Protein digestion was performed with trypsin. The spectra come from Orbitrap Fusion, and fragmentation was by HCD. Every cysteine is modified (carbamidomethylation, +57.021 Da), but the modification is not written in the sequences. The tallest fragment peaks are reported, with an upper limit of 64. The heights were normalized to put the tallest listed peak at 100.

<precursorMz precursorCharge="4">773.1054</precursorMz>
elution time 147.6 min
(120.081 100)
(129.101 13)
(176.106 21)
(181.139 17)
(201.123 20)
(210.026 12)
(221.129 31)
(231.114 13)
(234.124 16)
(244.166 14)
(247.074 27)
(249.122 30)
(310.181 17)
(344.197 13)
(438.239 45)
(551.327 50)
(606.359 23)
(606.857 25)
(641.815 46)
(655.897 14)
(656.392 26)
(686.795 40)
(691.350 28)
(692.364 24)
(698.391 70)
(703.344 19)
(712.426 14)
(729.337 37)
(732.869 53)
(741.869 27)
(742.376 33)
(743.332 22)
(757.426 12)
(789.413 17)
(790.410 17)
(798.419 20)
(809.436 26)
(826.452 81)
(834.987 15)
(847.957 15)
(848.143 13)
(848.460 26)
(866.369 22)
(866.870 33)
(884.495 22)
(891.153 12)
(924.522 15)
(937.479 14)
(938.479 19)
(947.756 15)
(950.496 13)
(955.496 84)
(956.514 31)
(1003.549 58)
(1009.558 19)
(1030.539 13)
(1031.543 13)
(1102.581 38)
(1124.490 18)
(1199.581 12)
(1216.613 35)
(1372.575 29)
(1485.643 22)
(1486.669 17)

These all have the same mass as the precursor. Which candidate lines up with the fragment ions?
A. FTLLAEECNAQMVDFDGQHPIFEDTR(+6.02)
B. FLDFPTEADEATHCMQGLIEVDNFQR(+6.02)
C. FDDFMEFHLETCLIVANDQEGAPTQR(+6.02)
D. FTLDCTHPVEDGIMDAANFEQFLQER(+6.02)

D - FTLDCTHPVEDGIMDAANFEQFLQER(+6.02).

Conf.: 0.99
Fragment matches: 120.081 -> imm(F) | 955.496 -> y7 | 826.452 -> y6 | 698.391 -> y5 | 551.327 -> y4 | 438.239 -> y3 | 686.795 -> b12^2 | 1102.581 -> y8 | 1216.613 -> y9 | 866.870 -> b15^2 isotope | 221.129 -> a2 | 249.122 -> b2 | 1372.575 -> b12 | 247.074 -> int MD | 809.436 -> y6-NH3 | 866.369 -> b15^2 | 1485.643 -> b13 | 743.332 -> b13^2 | 938.479 -> y7-NH3 | 310.181 -> y2 | 181.139 -> y1 | 947.756 -> y24^3 | 937.479 -> y7-H2O | 231.114 -> b2-H2O | 344.197 -> b3-H2O | 1199.581 -> y9-NH3